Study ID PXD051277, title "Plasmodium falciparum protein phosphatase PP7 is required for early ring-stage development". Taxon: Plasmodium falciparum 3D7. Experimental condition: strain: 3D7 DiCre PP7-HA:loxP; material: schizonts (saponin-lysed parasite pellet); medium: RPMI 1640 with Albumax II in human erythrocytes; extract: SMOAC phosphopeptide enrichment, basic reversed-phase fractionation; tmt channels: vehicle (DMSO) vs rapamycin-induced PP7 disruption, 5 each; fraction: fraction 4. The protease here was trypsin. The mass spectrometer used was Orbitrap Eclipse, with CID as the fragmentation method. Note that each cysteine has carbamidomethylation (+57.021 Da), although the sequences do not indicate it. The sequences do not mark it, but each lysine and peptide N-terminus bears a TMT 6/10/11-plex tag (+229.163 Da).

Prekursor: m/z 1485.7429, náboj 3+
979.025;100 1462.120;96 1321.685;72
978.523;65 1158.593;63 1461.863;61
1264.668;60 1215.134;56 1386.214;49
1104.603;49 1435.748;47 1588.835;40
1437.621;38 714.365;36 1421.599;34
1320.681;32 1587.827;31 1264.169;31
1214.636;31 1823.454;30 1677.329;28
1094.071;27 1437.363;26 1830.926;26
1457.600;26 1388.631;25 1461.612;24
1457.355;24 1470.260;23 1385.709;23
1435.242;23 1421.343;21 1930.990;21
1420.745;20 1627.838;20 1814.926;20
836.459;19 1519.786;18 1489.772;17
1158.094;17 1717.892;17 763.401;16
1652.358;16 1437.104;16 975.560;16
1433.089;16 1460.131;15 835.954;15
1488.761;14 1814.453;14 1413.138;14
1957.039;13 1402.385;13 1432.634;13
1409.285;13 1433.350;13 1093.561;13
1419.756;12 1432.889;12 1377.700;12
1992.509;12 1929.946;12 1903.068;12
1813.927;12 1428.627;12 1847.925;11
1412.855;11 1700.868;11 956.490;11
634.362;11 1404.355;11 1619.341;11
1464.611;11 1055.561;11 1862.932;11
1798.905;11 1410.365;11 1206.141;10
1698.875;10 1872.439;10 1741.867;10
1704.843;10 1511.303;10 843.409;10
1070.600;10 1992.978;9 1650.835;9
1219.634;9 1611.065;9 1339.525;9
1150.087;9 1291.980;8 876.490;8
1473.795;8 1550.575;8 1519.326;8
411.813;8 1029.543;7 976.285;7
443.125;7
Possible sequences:
1. GPNTDEIVKEEGLDTEEIVNEVS[+79.9663]VTDEVIEEEK, probability 95%
Formula: C179[13C]12H312N40[15N]3O75P; Mass error: +2.1 ppm; Share of listed intensity explained: 44%; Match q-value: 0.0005; Source protein: Antigen 332, DBL-like protein (PF3D7_1149000, Q8IHN4); Protein positions: 2280-2312; Protein's organism: Plasmodium falciparum
Assignments:
m/z 634.362: y3 +EEK
m/z 763.401: y4 +E
m/z 876.490: y5 +I
m/z 975.560: y6 +V
m/z 1104.603: y7 +E
m/z 1219.634: y8 +D
m/z 1320.681: y9 +T
m/z 1419.756: y10 +V
m/z 714.365: b5
m/z 843.409: b6 +E
m/z 956.490: b7 +I
m/z 1055.561: b8 +V
m/z 835.954: b11 2+ +KEE
m/z 978.523: b14 2+ +GLD
m/z 1093.561: b16 2+ +TE
m/z 1158.094: b17 2+ +E
m/z 1214.636: b18 2+ +I
m/z 1264.169: b19 2+ +V
m/z 1385.709: b21 2+ +NE
m/z 1435.242: b22 2+ +V
m/z 1488.761: y11-H3PO4
m/z 1587.827: y12-H3PO4
m/z 1830.926: y14-H3PO4
m/z 1741.867: y26-NH3 2+
m/z 1862.932: y28-NH3 2+
m/z 836.459: b11 2+ isotope
m/z 979.025: b14 2+ isotope
m/z 1094.071: b16 2+ isotope
m/z 1215.134: b18 2+ isotope
m/z 1264.668: b19 2+ isotope
m/z 1386.214: b21 2+ isotope
m/z 1435.748: b22 2+ isotope
m/z 1489.772: y11-H3PO4 isotope
m/z 1588.835: y12-H3PO4 isotope